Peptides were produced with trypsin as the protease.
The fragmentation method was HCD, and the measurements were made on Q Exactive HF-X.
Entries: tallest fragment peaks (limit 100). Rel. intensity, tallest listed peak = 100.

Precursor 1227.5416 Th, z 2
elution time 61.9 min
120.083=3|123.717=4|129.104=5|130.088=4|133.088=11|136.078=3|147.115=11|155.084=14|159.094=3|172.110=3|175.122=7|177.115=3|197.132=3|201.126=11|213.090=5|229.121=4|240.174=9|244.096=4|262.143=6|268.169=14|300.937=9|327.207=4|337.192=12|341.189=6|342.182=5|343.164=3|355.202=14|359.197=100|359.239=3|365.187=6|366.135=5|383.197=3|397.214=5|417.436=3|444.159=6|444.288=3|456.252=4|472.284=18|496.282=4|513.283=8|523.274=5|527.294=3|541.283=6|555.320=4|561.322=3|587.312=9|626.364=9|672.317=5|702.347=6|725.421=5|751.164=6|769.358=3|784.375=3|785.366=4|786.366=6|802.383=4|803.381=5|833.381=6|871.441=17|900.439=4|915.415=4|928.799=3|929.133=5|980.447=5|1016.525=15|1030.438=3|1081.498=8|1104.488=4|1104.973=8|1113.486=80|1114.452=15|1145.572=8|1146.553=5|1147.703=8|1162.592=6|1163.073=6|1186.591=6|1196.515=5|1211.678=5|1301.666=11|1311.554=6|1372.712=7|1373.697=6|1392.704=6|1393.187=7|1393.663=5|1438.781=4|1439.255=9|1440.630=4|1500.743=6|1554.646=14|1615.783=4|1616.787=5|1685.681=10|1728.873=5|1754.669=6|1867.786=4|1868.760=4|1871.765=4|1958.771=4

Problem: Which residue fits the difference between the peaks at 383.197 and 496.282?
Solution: A gap of 113.085 fits leucine or isoleucine (L/I), residue mass 113.084.

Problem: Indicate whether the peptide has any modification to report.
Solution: No.

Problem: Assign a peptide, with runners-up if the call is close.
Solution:
1. EVPGLSWMNEDDTFMDDIPDK [0.99]

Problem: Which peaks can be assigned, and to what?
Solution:
- y3, 359.20
- y19²⁺, 1113.49
- y4, 472.28
- a4, 355.20
- y13, 1554.65
- internal PGL, 268.17
- internal PG, 155.08
- y1, 147.12
- a2, 201.13
- y14, 1685.68
- y5, 587.31
- y19-NH3²⁺, 1104.97
- y9, 1081.50
- y11, 1311.55
- y3-H2O, 341.19
- y2, 262.14
- y7, 833.38
- internal PGLSW, 541.28
- b4-H2O, 365.19
- internal PD, 213.09
- y1-H2O, 129.10
- y10, 1196.52
- y8, 980.45
- b5, 496.28
- b2, 229.12
- y15, 1871.77
- y19-H2O²⁺, 1104.49
- b16, 1867.79
- b8, 900.44
- y1-NH3, 130.09
- internal NE, 244.10
- Imm-F, 120.08
- Imm-W, 159.09
- b4, 383.20
- internal VP, 197.13

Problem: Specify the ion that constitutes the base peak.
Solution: For m/z 359.197, the assignment is y3: the last 3 residues (PDK), charge 1+.